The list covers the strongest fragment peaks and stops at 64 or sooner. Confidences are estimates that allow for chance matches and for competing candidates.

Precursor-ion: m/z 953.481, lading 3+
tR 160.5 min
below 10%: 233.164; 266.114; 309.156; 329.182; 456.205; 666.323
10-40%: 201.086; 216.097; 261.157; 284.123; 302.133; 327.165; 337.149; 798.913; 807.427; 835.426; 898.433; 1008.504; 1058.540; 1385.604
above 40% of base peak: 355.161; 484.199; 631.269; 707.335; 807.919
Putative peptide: [Gln->pyro-Glu]-QATAEFLTALTDPNGFHLIKPGYENK
Match confidence: probable
Mods: cyclisation to pyroglutamate on the N-terminus; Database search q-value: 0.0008; Protein's organism: Saccharomyces cerevisiae; Observed mass: 2857.421 Da; Order taken from the database: Q1-T3, L7-D12, P13-I19, P21-E24, N25-K26
Explained peaks: y2 = 261.157, y6 = 707.335, y7 = 835.426, y14^2 = 807.427, b3 = 284.123, b4 = 355.161, b5 = 484.199, b6 = 631.269, y14-NH3^2 = 798.913, b3-H2O = 266.114, b4-H2O = 337.149, b9-H2O = 898.433, a4 = 327.165, a5 = 456.205, internal-AE = 201.086, internal-TAE = 302.133

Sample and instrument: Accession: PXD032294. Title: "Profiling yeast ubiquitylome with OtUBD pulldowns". The sample under study is from Saccharomyces cerevisiae. Conditions of this sample: material: whole cell lysate, affinity pulldown eluate; medium: YPD; time: mid-exponential phase. The sample was digested using trypsin. Acquisition instrument: Q Exactive.